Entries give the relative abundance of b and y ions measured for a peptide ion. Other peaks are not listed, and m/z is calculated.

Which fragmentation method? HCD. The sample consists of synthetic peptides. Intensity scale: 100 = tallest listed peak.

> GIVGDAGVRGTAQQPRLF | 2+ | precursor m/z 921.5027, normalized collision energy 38
-----
166.086|3 y1
171.113|16 b2
270.181|4 b3
279.170|4 y2
327.203|3 b4
442.230|4 b5
532.324|29 y4
570.288|3 b7
587.328|4 y10++
591.815|3 b13++
636.862|3 y11++
660.383|7 y5
665.373|4 y12++
700.891|100 y13++
758.405|4 y14++
782.421|16 b16++
788.441|8 y6
825.458|16 b9
859.478|11 y7
960.526|5 y8
983.527|4 b11
1017.548|31 y9
1054.564|4 b12
1182.623|9 b13
1310.681|15 b14
-----

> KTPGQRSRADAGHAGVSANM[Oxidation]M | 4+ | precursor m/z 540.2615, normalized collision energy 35
-----
150.058|18 y1
230.150|5 b2
297.094|12 y2
411.137|2 y3
454.904|23 b13+++
478.583|13 b14+++
497.591|33 b15+++
530.613|25 b16+++
549.294|9 b10++
559.624|30 b17+++
583.303|28 b18+++
611.281|2 y18+++
613.323|8 b12++
621.317|100 b19+++
670.329|11 b20+++
681.853|20 b13++
717.371|3 b14++
745.882|6 b15++
795.416|6 b16++
838.932|1 b17++
874.451|5 b18++
931.472|5 b19++
-----

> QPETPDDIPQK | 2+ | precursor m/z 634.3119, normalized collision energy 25
-----
147.113|6 y1
226.119|7 b2
275.171|3 y2
355.161|1 b3
372.224|71 y3
406.711|21 y7++
457.235|11 y8++
485.308|22 y4
570.283|5 y10++
600.335|7 y5
715.362|4 y6
783.316|1 b7
812.415|100 y7
896.400|2 b8
913.463|8 y8
1042.505|8 y9
-----

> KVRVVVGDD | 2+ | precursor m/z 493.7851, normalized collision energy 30
-----
134.045|83 y1
228.171|6 b2
249.072|72 y2
291.708|17 b5++
306.093|47 y3
341.242|47 b6++
369.753|11 b7++
384.272|11 b3
405.162|31 y4
427.266|100 b8++
483.340|14 b4
582.409|64 b5
681.477|94 b6
738.498|44 b7
759.400|28 y7
853.525|36 b8
858.468|36 y8
-----

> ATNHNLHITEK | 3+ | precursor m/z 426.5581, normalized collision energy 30
-----
147.113|82 y1
173.092|41 b2
276.155|31 y2
314.177|21 y5++
326.164|5 b6++
377.203|100 y3
394.694|61 b7++
424.194|4 b4
427.740|10 y7++
451.236|14 b8++
490.287|73 y4
496.270|77 y8++
501.759|30 b9++
538.237|25 b5
553.291|64 y9++
566.281|5 b10++
603.815|28 y10++
627.346|34 y5
651.321|30 b6
740.430|20 y6
788.380|21 b7
854.473|45 y7
-----

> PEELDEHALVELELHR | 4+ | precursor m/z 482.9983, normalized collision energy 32
-----
156.593|12 y2++
175.119|37 y1
213.135|25 y3++
227.103|29 b2
277.656|3 y4++
312.178|62 y2
334.198|18 y5++
356.145|19 b3
398.719|3 y6++
406.231|2 y10+++
425.262|100 y3
425.682|46 b7++
448.253|10 y7++
449.246|4 y11+++
461.201|94 b8++
469.229|5 b4
504.795|5 y8++
517.743|73 b9++
525.283|3 y13+++
540.314|7 y9++
554.305|99 y4
567.277|36 b10++
584.256|20 b5
608.844|6 y10++
631.799|60 b11++
667.389|45 y5
673.365|3 y11++
688.341|10 b12++
713.299|11 b6
730.878|11 y12++
787.420|9 y13++
796.431|39 y6
850.358|2 b7
895.500|20 y7
921.395|12 b8
1008.584|8 y8
1034.479|12 b9
1079.621|5 y9
1133.547|5 b10
1262.590|7 b11
-----

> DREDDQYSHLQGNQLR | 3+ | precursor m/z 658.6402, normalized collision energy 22
-----
175.119|31 y1
414.738|9 y7++
483.267|23 y8++
516.205|23 b4
526.783|16 y9++
573.726|94 b9++
587.326|67 y5
608.315|9 y10++
630.268|96 b10++
631.232|53 b5
672.344|71 y11++
694.297|69 b11++
715.385|100 y6
729.858|31 y12++
759.290|14 b6
828.469|50 y7
843.859|13 b14++
900.401|17 b15++
965.528|7 y8
1009.386|19 b8
-----

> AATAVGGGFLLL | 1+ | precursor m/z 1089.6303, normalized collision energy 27
-----
244.129|7 b3
245.186|4 y2
315.166|30 b4
358.270|6 y3
414.235|36 b5
471.256|12 b6
505.338|1 y4
528.278|13 b7
585.299|39 b8
619.381|6 y6
676.403|30 y7
732.367|94 b9
775.471|16 y8
845.452|100 b10
846.508|6 y9
947.556|4 y10
958.536|46 b11
-----

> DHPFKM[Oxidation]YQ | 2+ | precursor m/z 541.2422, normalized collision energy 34
-----
147.076|12 y1
253.093|100 b2
310.140|5 y2
350.146|2 b3
415.199|6 y6++
457.175|4 y3
483.729|2 y7++
497.214|1 b4
585.270|6 y4
625.309|2 b5
732.339|3 y5
829.391|29 y6
-----

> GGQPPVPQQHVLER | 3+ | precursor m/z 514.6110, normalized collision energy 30
-----
115.050|10 b2
175.119|4 y1
243.109|9 b3
327.190|1 y5++
340.162|2 b4
417.246|4 y3
503.775|48 y8++
516.314|4 y4
553.309|5 y9++
601.836|15 y10++
650.362|100 y11++
653.373|3 y5
781.432|4 y6
909.490|1 y7
1006.543|22 y8
1105.611|2 y9
1202.664|2 y10
-----

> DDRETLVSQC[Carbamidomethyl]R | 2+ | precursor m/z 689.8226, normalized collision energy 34
-----
175.119|10 y1
231.061|2 b2
335.150|2 y2
387.162|5 b3
463.208|2 y3
516.205|3 b4
550.240|13 y4
574.796|54 y9++
617.253|2 b5
632.309|100 y10++
649.309|11 y5
730.337|5 b6
762.393|7 y6
829.405|8 b7
863.440|10 y7
916.437|3 b8
992.483|8 y8
1044.496|3 b9
1204.526|1 b10
-----

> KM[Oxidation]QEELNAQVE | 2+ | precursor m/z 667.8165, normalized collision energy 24
-----
247.129|100 y2
445.208|25 b7++
480.726|100 b8++
544.756|75 b9++
594.290|75 b10++
775.365|25 b6
889.408|25 b7
960.445|25 b8
1088.504|75 b9
-----

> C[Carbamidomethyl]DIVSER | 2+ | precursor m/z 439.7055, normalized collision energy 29
-----
175.119|17 y1
276.065|76 b2
302.177|1 y5++
304.162|5 y2
389.149|28 b3
391.194|72 y3
488.217|1 b4
490.262|100 y4
603.346|78 y5
718.373|33 y6
-----

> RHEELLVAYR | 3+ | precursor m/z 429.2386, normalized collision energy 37
-----
147.587|7 b2++
175.119|38 y1
212.109|15 b3++
276.630|34 b4++
294.167|27 b2
333.172|8 b5++
338.182|13 y2
409.219|60 y3
423.210|22 b3
508.288|77 y4
552.253|100 b4
621.372|33 y5
665.337|40 b5
734.456|7 y6
778.421|10 b6
863.499|1 y7
-----